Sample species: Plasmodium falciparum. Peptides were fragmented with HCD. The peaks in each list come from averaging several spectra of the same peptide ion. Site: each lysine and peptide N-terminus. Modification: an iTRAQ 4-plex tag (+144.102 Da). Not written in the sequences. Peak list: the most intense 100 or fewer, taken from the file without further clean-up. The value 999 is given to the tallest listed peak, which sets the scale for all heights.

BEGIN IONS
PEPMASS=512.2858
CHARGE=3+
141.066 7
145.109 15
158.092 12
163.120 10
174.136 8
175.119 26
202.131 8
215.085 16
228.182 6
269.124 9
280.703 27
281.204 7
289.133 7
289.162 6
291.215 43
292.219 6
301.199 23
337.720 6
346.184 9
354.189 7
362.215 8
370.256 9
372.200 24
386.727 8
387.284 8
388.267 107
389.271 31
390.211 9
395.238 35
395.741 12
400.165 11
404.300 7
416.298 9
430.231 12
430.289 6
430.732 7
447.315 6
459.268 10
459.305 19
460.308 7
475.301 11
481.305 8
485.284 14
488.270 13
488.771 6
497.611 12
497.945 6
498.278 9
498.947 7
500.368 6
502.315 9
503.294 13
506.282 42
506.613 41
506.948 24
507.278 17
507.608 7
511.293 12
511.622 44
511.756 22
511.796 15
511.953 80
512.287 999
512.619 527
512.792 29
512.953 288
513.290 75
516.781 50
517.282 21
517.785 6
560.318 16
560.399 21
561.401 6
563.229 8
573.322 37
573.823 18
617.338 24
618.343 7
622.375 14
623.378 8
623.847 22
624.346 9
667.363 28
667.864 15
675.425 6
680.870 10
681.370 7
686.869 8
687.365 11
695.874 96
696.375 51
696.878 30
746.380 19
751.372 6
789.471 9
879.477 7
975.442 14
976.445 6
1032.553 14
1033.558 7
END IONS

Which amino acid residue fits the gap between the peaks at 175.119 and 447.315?
Observed difference: 272.196. Matching residue: lysine (K) with an iTRAQ 4-plex tag. Residue mass: 272.197.

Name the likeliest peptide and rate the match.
{"GSTLGGENDLKR": 0.99}

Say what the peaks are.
{"145.109": "tag ion", "158.092": "y1-NH3", "174.136": "a1", "175.119": "y1", "202.131": "b1", "280.703": "y3^2+", "281.204": "y3^2+ M+1", "289.162": "b2", "362.215": "a3", "372.200": "b3-H2O", "386.727": "y5-NH3^2+", "390.211": "b3", "395.238": "y5^2+", "395.741": "y5^2+ M+1", "430.289": "y2-NH3", "447.315": "y2", "475.301": "a4", "485.284": "b4-H2O", "488.270": "y7^2+", "488.771": "y7^2+ M+1", "503.294": "b4", "506.282": "parent-H2O^3+", "506.613": "parent-H2O^3+ M+1", "506.948": "parent-H2O^3+ M+2", "507.278": "parent-H2O^3+ M+3", "512.287": "parent^3+", "512.619": "parent^3+ M+1", "512.953": "parent^3+ M+2", "513.290": "parent^3+ M+3", "516.781": "y8^2+", "517.282": "y8^2+ M+1", "517.785": "y8^2+ M+2", "560.318": "b5", "560.399": "y3", "561.401": "y3 M+1", "573.322": "y9^2+", "573.823": "y9^2+ M+1", "617.338": "b6", "618.343": "b6 M+1", "623.847": "y10^2+", "624.346": "y10^2+ M+1", "667.363": "y11^2+", "667.864": "y11^2+ M+1", "675.425": "y4", "680.870": "b11^2+", "681.370": "b11^2+ M+1", "746.380": "b7", "789.471": "y5", "975.442": "b9", "976.445": "b9 M+1", "1032.553": "y8", "1033.558": "y8 M+1"}

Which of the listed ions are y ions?
y1, y2, y3, y4, y5, y7, y8, y9, y10 and y11.

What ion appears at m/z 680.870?
The ion observed at m/z 680.870 is b11^2+. It represents the first 11 residues (GSTLGGENDLK), charge 2+.

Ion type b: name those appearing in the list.
b1, b2, b3, b4, b5, b6, b7, b9 and b11.